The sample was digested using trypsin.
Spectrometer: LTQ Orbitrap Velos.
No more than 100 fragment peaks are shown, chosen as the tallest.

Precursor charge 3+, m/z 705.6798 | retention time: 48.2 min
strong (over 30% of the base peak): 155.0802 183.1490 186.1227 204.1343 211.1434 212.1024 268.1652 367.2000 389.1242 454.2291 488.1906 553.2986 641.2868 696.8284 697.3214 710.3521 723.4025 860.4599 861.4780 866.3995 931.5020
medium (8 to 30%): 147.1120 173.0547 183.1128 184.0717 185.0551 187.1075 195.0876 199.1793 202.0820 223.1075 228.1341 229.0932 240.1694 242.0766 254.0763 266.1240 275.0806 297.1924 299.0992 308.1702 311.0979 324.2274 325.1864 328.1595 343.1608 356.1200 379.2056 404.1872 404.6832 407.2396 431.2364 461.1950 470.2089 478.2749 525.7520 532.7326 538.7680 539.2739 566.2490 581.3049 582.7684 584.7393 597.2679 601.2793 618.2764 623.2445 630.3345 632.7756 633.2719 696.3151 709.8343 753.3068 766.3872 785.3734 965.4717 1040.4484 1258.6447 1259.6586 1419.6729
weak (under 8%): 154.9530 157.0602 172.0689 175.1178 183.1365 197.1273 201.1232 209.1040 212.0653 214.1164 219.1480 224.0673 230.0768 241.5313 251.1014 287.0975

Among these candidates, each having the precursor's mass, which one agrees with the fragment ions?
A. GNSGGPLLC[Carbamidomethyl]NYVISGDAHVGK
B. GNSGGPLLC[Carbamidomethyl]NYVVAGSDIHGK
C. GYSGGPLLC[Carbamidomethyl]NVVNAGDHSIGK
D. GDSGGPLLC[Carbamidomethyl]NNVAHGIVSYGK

D, GDSGGPLLC[Carbamidomethyl]NNVAHGIVSYGK.

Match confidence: 99%
Labelled peaks:
  147.1120 y1
  204.1343 y2
  367.2000 y3
  454.2291 y4
  553.2986 y5
  723.4025 y7
  860.4599 y8
  931.5020 y9
  1258.6447 y12
  709.8343 y13(2+)
  766.3872 y14(2+)
  173.0547 b2
  696.8284 b14(2+)
  186.1227 y2-H2O
  187.1075 y2-NH3
  325.1864 y6-NH3(2+)
  242.0766 b3-H2O
  299.0992 b4-H2O
  356.1200 b5-H2O
  566.2490 b7-H2O
  866.3995 b18-NH3(2+)
  184.0717 int. SGG-H2O
  202.0820 int. SGG
  212.1024 int. GGP
  266.1240 int. AHG
  268.1652 int. GPL
  308.1702 int. VAH
  324.2274 int. PLL
  328.1595 int. NNV
  379.2056 int. AHGI
  389.1242 int. C[Carbamidomethyl]NN
  407.2396 int. HGIV
  488.1906 int. C[Carbamidomethyl]NNV
  1259.6586 y12 isotope